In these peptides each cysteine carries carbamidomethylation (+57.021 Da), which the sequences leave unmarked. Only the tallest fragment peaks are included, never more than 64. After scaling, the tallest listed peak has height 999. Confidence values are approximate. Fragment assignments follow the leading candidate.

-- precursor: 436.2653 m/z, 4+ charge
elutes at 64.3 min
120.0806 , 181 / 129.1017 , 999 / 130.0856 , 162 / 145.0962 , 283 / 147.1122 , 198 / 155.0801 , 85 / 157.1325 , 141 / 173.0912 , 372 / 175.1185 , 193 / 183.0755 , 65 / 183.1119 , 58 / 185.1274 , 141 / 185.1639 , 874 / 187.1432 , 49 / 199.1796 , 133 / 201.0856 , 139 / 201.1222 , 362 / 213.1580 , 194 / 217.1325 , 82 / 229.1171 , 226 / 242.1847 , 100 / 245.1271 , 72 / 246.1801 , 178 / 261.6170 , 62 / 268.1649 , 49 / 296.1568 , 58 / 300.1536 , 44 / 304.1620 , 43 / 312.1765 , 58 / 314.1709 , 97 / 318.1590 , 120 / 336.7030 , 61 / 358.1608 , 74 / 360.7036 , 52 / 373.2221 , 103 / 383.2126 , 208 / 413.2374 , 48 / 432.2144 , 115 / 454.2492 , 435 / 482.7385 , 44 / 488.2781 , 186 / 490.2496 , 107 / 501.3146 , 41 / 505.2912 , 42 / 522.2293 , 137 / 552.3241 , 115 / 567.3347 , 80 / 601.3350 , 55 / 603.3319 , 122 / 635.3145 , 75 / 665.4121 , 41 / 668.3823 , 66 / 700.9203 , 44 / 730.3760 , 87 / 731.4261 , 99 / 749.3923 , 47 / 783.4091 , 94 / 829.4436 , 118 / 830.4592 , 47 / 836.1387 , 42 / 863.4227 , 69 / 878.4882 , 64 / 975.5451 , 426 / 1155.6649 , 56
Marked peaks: [(147.1122, "y1 +K"), (246.1801, "y2 +V"), (490.2496, "y4 +DE"), (603.3319, "y5 +L"), (731.4261, "y6 +K"), (878.4882, "y7 +F"), (975.5451, "y8 +P"), (488.2781, "y8^2+"), (552.3241, "y9^2+ +K"), (665.4121, "y11^2+ +II"), (700.9203, "y12^2+ +A"), (213.1580, "b2 +LV"), (413.2374, "b4 +EA"), (129.1017, "y1-H2O"), (130.0856, "y1-NH3"), (185.1639, "a2"), (296.1568, "int EAI-H2O"), (300.1536, "int VEA"), (314.1709, "int EAI"), (358.1608, "int LDE"), (373.2221, "int KPF"), (501.3146, "int KPFK"), (601.3350, "int PFKLD"), (730.3760, "int PFKLDE"), (120.0806, "imm(F)")]
First choice: LVEAIIKPFKLDEVK, 99%
Modified residues: none
Molecular formula: C83H140N18O22
Calculated monoisotopic mass: 1741.0390 Da
Explained intensity: 50%
Backbone bonds with an ion: 11 of 14
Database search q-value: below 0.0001
Source protein: Nitrogen regulatory protein PII (glnB, A0A0K2G9Q0)
Taxon: Nitrospira moscoviensis
Stretches of unproven order: L1-V2, D12-E13
Probably mixed in: VLPGTHELLDTLAAHR, charge 4, m/z 436.49; its peaks: y1 175.1185, y2 312.1765, y3 383.2126, y4 454.2492, y5 567.3347, y6 668.3823, y7 783.4091

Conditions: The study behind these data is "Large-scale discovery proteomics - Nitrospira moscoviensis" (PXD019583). The biological material was derived from Nitrospira moscoviensis. Deep discovery proteomics of the nitrite-oxidizing bacterium Nitrospira moscoviensis grown on nitrite in a membrane bioreactor, to confirm expression of a genome-scale metabolic model. A soluble/whole-cell protein digest was split into 8 high pH reversed-phase fractions, and a membrane protein fraction was digested with five protease schemes; each was injected in duplicate. Conditions of this sample: run type: fraction series; strain: M-1; genome: NZ_CP011801.1; material: cells; medium: NOB mineral salts medium with nitrite; setting: membrane bioreactor, steady state; extract: soluble protein fraction, high pH reversed-phase fractionated; fraction: high pH fraction 6. Cleaved with trypsin. The peptides were measured on Q Exactive.